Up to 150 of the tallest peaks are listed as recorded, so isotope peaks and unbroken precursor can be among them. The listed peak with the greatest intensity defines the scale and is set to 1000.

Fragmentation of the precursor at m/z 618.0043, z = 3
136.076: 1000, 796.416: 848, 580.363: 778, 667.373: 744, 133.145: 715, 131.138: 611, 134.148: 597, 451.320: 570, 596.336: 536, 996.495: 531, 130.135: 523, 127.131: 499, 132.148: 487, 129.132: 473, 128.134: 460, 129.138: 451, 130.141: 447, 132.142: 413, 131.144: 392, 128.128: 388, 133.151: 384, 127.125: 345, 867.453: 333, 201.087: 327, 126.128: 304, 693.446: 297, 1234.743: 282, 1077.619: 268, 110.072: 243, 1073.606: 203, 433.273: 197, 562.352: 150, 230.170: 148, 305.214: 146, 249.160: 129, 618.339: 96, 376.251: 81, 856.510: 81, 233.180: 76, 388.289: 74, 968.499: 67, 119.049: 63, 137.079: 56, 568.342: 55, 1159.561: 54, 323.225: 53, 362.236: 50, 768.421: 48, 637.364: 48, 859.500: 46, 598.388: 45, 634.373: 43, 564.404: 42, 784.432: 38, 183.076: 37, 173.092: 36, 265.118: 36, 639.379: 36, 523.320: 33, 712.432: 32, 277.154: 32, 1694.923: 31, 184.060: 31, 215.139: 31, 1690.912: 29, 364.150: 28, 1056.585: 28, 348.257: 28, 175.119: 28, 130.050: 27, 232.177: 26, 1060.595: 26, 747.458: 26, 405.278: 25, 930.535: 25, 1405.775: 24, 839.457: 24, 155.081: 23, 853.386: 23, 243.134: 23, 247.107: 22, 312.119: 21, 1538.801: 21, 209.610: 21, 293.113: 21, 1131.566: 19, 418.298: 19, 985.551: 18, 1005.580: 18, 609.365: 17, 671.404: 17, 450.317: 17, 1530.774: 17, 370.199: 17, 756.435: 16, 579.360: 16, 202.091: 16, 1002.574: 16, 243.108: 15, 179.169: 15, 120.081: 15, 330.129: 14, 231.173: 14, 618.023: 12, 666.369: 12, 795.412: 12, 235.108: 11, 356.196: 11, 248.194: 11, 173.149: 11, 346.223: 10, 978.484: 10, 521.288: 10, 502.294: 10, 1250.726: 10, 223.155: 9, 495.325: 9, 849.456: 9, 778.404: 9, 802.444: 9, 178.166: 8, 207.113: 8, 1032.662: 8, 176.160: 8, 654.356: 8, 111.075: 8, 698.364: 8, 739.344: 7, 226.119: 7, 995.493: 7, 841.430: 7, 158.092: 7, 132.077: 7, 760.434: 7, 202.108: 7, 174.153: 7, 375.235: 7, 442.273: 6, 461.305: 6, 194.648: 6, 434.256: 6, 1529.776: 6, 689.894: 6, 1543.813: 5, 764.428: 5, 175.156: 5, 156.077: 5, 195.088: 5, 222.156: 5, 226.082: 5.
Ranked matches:
  [+304.2071]-GAYAEAEYIEK[+304.2071] (confident)
Molecular formula: C72[13C]14H132N14[15N]4O26; Cleavages seen: 10 of 10; Protein: Propionyl-CoA carboxylase beta chain, mitochondrial (PCCB, A0A9F2QA25); Position in protein: 477-487; Measured neutral mass: 1850.991 Da; Residues the ladder does not order: none
Fragment annotation: 126.13: reporter, 127.13: reporter, 127.13: reporter, 128.13: reporter, 128.13: reporter, 129.13: reporter, 129.14: reporter, 130.14: reporter, 130.14: reporter, 131.14: reporter, 131.14: reporter, 132.14: reporter, 132.15: reporter, 133.15: reporter, 133.15: reporter, 134.15: reporter, 136.08: Y immonium, 137.08: Y immonium M+1, 173.09: internal AE-CO, 183.08: internal AE-H2O, 201.09: internal AE, 202.09: internal AE M+1, 207.11: internal AY-CO, 215.14: internal IE-CO, 235.11: internal AY, 243.13: internal IE, 249.16: internal YI-CO, 265.12: internal EY-CO, 277.15: internal YI, 293.11: internal EY, 305.21: cleaved tag, 312.12: internal EAE-H2O, 330.13: internal EAE, 362.24: b1, 364.15: internal YAE, 405.28: a2, 433.27: b2, 451.32: y1, 562.35: y2-H2O, 568.34: a3, 580.36: y2, 596.34: b3, 639.38: a4, 667.37: b4, 693.45: y3, 768.42: a5, 778.40: b5-H2O, 796.42: b5, 839.46: a6, 856.51: y4, 867.45: b6, 968.50: a7, 978.48: b7-H2O, 985.55: y5, 996.50: b7, 1056.59: y6, 1131.57: a8, 1159.56: b8

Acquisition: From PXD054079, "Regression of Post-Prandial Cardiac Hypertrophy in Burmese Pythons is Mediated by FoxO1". The sample was sourced from Python bivittatus. The sample: material: heart ventricle tissue; mixed: pooled feeding timepoints (TMT multiplex). The peptides result from digestion with trypsin. Instrument = Q Exactive HF-X. Where isotope peaks gave a fragment's charge, it was converted to its singly charged m/z.